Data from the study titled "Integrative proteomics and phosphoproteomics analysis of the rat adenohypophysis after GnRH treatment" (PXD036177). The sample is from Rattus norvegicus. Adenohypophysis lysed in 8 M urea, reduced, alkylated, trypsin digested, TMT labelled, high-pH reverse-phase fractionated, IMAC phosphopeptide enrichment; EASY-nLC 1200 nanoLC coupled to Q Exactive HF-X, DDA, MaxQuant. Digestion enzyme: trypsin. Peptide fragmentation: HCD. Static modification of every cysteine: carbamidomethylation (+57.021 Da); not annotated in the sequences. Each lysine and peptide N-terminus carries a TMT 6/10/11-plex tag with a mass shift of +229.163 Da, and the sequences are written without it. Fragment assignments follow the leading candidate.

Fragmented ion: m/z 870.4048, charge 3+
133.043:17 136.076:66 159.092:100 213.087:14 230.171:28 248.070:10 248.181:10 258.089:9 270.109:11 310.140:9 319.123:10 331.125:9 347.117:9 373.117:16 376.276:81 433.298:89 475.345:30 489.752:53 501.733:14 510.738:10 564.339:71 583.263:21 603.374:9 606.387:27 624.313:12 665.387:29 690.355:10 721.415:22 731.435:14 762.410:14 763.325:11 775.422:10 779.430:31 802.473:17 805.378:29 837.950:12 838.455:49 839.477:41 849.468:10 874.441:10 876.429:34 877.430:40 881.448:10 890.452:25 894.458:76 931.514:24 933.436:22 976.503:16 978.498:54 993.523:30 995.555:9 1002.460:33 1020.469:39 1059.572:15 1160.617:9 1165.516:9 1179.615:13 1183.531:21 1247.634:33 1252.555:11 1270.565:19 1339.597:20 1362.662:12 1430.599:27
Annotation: 133.043 = imm. C(cam) | 136.076 = imm. Y | 159.092 = imm. W | 230.171 = intact tag | 248.070 = SC internal | 319.123 = CW-CO internal | 331.125 = DNT internal | 347.117 = CW internal | 376.276 = y1+ | 433.298 = y2+ | 564.339 = y3+ | 665.387 = y4+ | 690.355 = b4+ | 762.410 = y5-NH3+ | 779.430 = y5+ | 805.378 = b5+ | 877.430 = y6-NH3+ | 894.458 = y6+ | 933.436 = b7+ | 976.503 = y7-NH3+ | 993.523 = y7+ | 1002.460 = b8-H2O+ | 1020.469 = b8+ | 1165.516 = b9-H2O+ | 1179.615 = y8+ | 1183.531 = b9+ | 1252.555 = b10-H2O+ | 1270.565 = b10+ | 1430.599 = b11+
Rank 1: TTEEDAGSYSCWVDNTMGK
P(correct): 99%
Mods: only the fixed ones | Molecular formula: C104[13C]8H171N25[15N]2O40S2 | Monoisotopic mass: 2608.1827 Da | Intensity explained: 58% | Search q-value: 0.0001 | Neutral mass: 2608.193 Da | Order not fixed by the main ion series: T1-E4, A6-G7